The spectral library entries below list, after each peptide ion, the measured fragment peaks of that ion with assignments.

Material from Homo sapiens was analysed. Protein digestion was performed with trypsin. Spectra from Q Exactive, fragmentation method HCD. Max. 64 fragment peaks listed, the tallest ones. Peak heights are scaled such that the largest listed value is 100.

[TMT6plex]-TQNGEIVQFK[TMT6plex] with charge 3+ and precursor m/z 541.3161
120.081 | 17 (F immonium)
136.076 | 9
159.091 | 12
173.092 | 8
173.150 | 2
175.119 | 9
185.165 | 2
187.071 | 2 (GE internal)
188.159 | 5
228.134 | 3 (VQ internal)
230.170 | 48 (cleaved tag)
231.113 | 8
248.180 | 37
257.170 | 5
270.144 | 10
287.163 | 7
315.674 | 7
317.200 | 17
331.217 | 10 (b1+)
348.244 | 2
358.228 | 5
359.249 | 2 (y1-NH3+)
375.272 | 2
376.275 | 72 (y1+)
390.200 | 5
432.227 | 11
441.266 | 2 (b2-H2O+)
445.262 | 6
459.276 | 15 (b2+)
461.237 | 5
473.328 | 2
489.268 | 6
489.360 | 6
490.285 | 2
505.318 | 2
513.334 | 6
516.298 | 5
517.799 | 2
522.343 | 2
523.344 | 52 (y2+)
573.318 | 10 (b3+)
595.898 | 14
598.332 | 2
615.310 | 8
626.328 | 8
630.341 | 26 (b4+)
633.388 | 6 (y3-H2O+)
634.374 | 19 (y3-NH3+)
651.403 | 31 (y3+)
686.891 | 2
731.388 | 36 (a5+)
732.448 | 5
732.946 | 5
742.359 | 4 (b5-NH3+)
750.472 | 10 (y4+)
758.385 | 2
759.382 | 100 (b5+)
773.396 | 2
801.392 | 5
805.450 | 2
806.460 | 3
844.471 | 6 (a6+)
872.467 | 31 (b6+)
971.531 | 3 (b7+)
Assignment confidence: almost certain, 99%

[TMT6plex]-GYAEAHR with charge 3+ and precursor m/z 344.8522
120.081 | 20
136.075 | 35 (Y immonium)
140.082 | 4
142.122 | 4
150.948 | 3
152.023 | 4
155.081 | 5
156.077 | 21
156.592 | 23 (y2++)
157.108 | 5 (y1-H2O+)
158.092 | 19 (y1-NH3+)
165.853 | 3
173.149 | 4
175.119 | 82 (y1+)
175.156 | 3
188.160 | 5
192.111 | 10 (y3++)
194.731 | 4
209.103 | 20 (AH internal)
229.311 | 4
230.170 | 84 (cleaved tag)
244.981 | 4
248.180 | 95
259.197 | 22 (a1+)
276.155 | 4
281.831 | 9
287.191 | 77 (b1+)
290.190 | 27
295.151 | 7 (y2-NH3+)
301.630 | 5
303.222 | 6
305.188 | 4
308.844 | 4
311.857 | 4
312.178 | 34 (y2+)
320.136 | 5
353.713 | 10
359.211 | 6
366.189 | 7 (y3-NH3+)
367.710 | 21
376.275 | 11
376.594 | 5
376.878 | 5
383.215 | 49 (y3+)
405.265 | 7
422.264 | 61 (a2+)
422.743 | 24
427.726 | 6
436.239 | 7
450.254 | 100 (b2+)
474.267 | 10
493.296 | 30 (a3+)
494.247 | 9 (y4-H2O+)
494.809 | 5
512.257 | 20 (y4+)
521.292 | 56 (b3+)
532.291 | 7
572.995 | 6
575.315 | 19
622.343 | 8 (a4+)
645.067 | 5
650.331 | 20 (b4+)
749.610 | 5
977.980 | 8
Assignment confidence: almost certain, 99%